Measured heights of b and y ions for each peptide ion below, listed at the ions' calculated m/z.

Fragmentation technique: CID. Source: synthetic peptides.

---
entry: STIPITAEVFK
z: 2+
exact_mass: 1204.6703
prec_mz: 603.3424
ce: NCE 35
mz: [189.087, 294.181, 302.171, 452.761, 509.303, 512.308, 522.292, 593.329, 694.377, 807.461, 904.514, 1017.598]
h: [1, 1, 5, 59, 29, 1, 2, 3, 5, 2, 100, 4]
annotation: ["b(2)", "y(2)", "b(3)", "y(8)(2+)", "y(9)(2+)", "b(5)", "y(4)", "y(5)", "y(6)", "y(7)", "y(8)", "y(9)"]

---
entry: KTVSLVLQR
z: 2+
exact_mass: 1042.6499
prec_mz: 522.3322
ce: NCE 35
mz: [175.119, 230.150, 303.178, 329.218, 416.262, 515.330, 529.334, 628.414, 715.446, 741.487, 814.515, 869.545, 915.562]
h: [5, 7, 7, 5, 25, 32, 2, 30, 62, 5, 73, 5, 100]
annotation: ["y(1)", "b(2)", "y(2)", "b(3)", "y(3)", "y(4)", "b(5)", "y(5)", "y(6)", "b(7)", "y(7)", "b(8)", "y(8)"]

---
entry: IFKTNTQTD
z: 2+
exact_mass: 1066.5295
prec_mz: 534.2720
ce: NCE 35
mz: [235.092, 261.160, 302.676, 363.151, 389.255, 404.196, 417.229, 464.199, 467.753, 477.730, 490.302, 578.242, 604.345, 679.289, 705.393, 807.384, 833.452, 934.499, 954.453]
h: [23, 24, 3, 5, 9, 1, 4, 7, 33, 9, 10, 3, 10, 22, 14, 100, 43, 2, 14]
annotation: ["y(2)", "b(2)", "b(5)(2+)", "y(3)", "b(3)", "y(7)(2+)", "b(7)(2+)", "y(4)", "b(8)(2+)", "y(8)(2+)", "b(4)", "y(5)", "b(5)", "y(6)", "b(6)", "y(7)", "b(7)", "b(8)", "y(8)"]

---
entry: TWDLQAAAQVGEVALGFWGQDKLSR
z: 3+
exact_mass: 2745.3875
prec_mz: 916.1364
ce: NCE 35
mz: [288.134, 403.161, 503.330, 516.245, 597.307, 644.304, 689.367, 715.341, 738.902, 786.378, 803.437, 831.934, 857.415, 881.468, 945.497, 981.016, 985.474, 1016.534, 1052.053, 1084.542, 1116.082, 1172.624, 1193.606, 1230.138]
h: [6, 15, 2, 5, 2, 6, 1, 7, 2, 5, 3, 12, 3, 16, 13, 27, 2, 100, 52, 3, 83, 31, 2, 97]
annotation: ["b(2)", "b(3)", "y(4)", "b(4)", "y(10)(2+)", "b(5)", "y(12)(2+)", "b(6)", "y(13)(2+)", "b(7)", "y(7)", "y(15)(2+)", "b(8)", "y(16)(2+)", "y(17)(2+)", "y(18)(2+)", "b(9)", "y(19)(2+)", "y(20)(2+)", "b(10)", "y(21)(2+)", "y(22)(2+)", "y(10)", "y(23)(2+)"]

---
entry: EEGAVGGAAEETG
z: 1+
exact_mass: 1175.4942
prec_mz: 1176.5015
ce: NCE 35
mz: [486.219, 577.246, 600.262, 634.268, 671.299, 691.289, 742.337, 790.358, 861.395, 871.379, 918.416, 1000.422, 1047.459, 1101.469]
h: [3, 1, 5, 10, 23, 60, 40, 27, 5, 57, 34, 96, 6, 100]
annotation: ["b(5)", "y(6)", "b(7)", "y(7)", "b(8)", "y(8)", "b(9)", "y(9)", "y(10)", "b(10)", "y(11)", "b(11)", "y(12)", "b(12)"]

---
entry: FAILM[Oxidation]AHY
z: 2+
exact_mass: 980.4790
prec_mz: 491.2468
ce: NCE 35
mz: [182.081, 219.113, 269.110, 319.140, 332.197, 382.194, 390.177, 400.710, 417.713, 445.281, 537.213, 592.316, 650.297, 663.353, 763.381, 800.412, 834.418]
h: [9, 57, 5, 4, 26, 51, 13, 9, 7, 9, 38, 7, 95, 3, 100, 7, 10]
annotation: ["y(1)", "b(2)", "y(4)(2+)", "y(2)", "b(3)", "y(6)(2+)", "y(3)", "b(7)(2+)", "y(7)(2+)", "b(4)", "y(4)", "b(5)", "y(5)", "b(6)", "y(6)", "b(7)", "y(7)"]

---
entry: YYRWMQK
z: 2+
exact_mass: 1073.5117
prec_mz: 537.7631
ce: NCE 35
mz: [275.171, 327.134, 374.700, 400.681, 406.212, 456.231, 464.710, 483.235, 592.291, 669.314, 748.392, 800.355, 911.456, 928.413]
h: [8, 5, 4, 5, 9, 21, 9, 22, 13, 14, 28, 75, 7, 100]
annotation: ["y(2)", "b(2)", "y(5)(2+)", "b(5)(2+)", "y(3)", "y(6)(2+)", "b(6)(2+)", "b(3)", "y(4)", "b(4)", "y(5)", "b(5)", "y(6)", "b(6)"]

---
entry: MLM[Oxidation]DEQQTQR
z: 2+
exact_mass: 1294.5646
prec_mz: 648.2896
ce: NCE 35
mz: [245.132, 303.178, 330.675, 392.167, 404.225, 507.194, 526.227, 532.284, 582.769, 636.237, 660.342, 764.295, 789.385, 892.354, 904.412, 993.402, 1051.447, 1121.460, 1164.531]
h: [11, 20, 2, 22, 68, 17, 97, 49, 49, 25, 55, 22, 31, 31, 100, 18, 63, 23, 3]
annotation: ["b(2)", "y(2)", "y(5)(2+)", "b(3)", "y(3)", "b(4)", "y(8)(2+)", "y(4)", "y(9)(2+)", "b(5)", "y(5)", "b(6)", "y(6)", "b(7)", "y(7)", "b(8)", "y(8)", "b(9)", "y(9)"]

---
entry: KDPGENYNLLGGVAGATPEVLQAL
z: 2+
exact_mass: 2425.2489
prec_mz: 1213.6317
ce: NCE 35
mz: [398.203, 444.282, 527.246, 543.350, 641.289, 672.393, 743.370, 769.445, 778.889, 804.352, 829.413, 870.493, 877.939, 918.395, 941.530, 942.460, 991.995, 998.552, 1031.479, 1048.537, 1069.589, 1112.566, 1144.563, 1148.084, 1168.657, 1201.585, 1225.679, 1258.606, 1282.700, 1357.675, 1395.784, 1428.712, 1485.733, 1508.868, 1556.770, 1622.911, 1657.818, 1785.974, 1883.913, 1900.017, 1982.982]
h: [3, 7, 9, 5, 6, 2, 1, 95, 5, 10, 3, 50, 4, 10, 7, 7, 15, 38, 42, 26, 63, 61, 92, 99, 7, 14, 5, 9, 51, 99, 20, 73, 16, 6, 85, 7, 100, 2, 7, 3, 18]
annotation: ["b(4)", "y(4)", "b(5)", "y(5)", "b(6)", "y(6)", "b(15)(2+)", "y(7)", "b(16)(2+)", "b(7)", "b(17)(2+)", "y(8)", "b(18)(2+)", "b(8)", "y(9)", "b(19)(2+)", "b(20)(2+)", "y(10)", "b(9)", "b(21)(2+)", "y(11)", "b(22)(2+)", "b(10)", "b(23)(2+)", "y(12)", "b(11)", "y(13)", "b(12)", "y(14)", "b(13)", "y(15)", "b(14)", "b(15)", "y(16)", "b(16)", "y(17)", "b(17)", "y(18)", "b(19)", "y(19)", "b(20)"]

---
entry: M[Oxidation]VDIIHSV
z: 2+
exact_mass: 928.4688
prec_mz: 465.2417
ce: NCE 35
mz: [205.118, 247.111, 342.177, 362.138, 363.186, 406.702, 455.261, 475.222, 568.345, 588.306, 683.372, 725.365, 782.441, 812.397]
h: [8, 28, 24, 22, 11, 30, 32, 14, 19, 7, 100, 9, 5, 3]
annotation: ["y(2)", "b(2)", "y(3)", "b(3)", "b(6)(2+)", "b(7)(2+)", "y(4)", "b(4)", "y(5)", "b(5)", "y(6)", "b(6)", "y(7)", "b(7)"]

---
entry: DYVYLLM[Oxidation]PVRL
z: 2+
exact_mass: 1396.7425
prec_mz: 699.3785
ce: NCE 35
mz: [279.098, 288.203, 316.183, 378.166, 387.271, 429.267, 484.324, 510.799, 541.229, 560.333, 631.360, 633.831, 641.865, 654.313, 744.444, 767.397, 857.528, 914.433, 1011.486, 1020.591, 1110.554, 1119.659, 1266.655]
h: [12, 22, 24, 16, 2, 2, 100, 7, 14, 16, 54, 69, 4, 35, 48, 40, 24, 84, 3, 37, 29, 4, 2]
annotation: ["b(2)", "y(2)", "y(5)(2+)", "b(3)", "y(3)", "y(7)(2+)", "y(4)", "y(8)(2+)", "b(4)", "y(9)(2+)", "y(5)", "b(10)(2+)", "y(10)(2+)", "b(5)", "y(6)", "b(6)", "y(7)", "b(7)", "b(8)", "y(8)", "b(9)", "y(9)", "b(10)"]

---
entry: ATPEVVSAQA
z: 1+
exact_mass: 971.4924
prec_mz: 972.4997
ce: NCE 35
mz: [475.251, 498.256, 574.320, 597.324, 684.356, 755.393, 800.415, 883.452, 901.463]
h: [3, 6, 3, 27, 11, 54, 45, 100, 1]
annotation: ["y(5)", "b(5)", "y(6)", "b(6)", "b(7)", "b(8)", "y(8)", "b(9)", "y(9)"]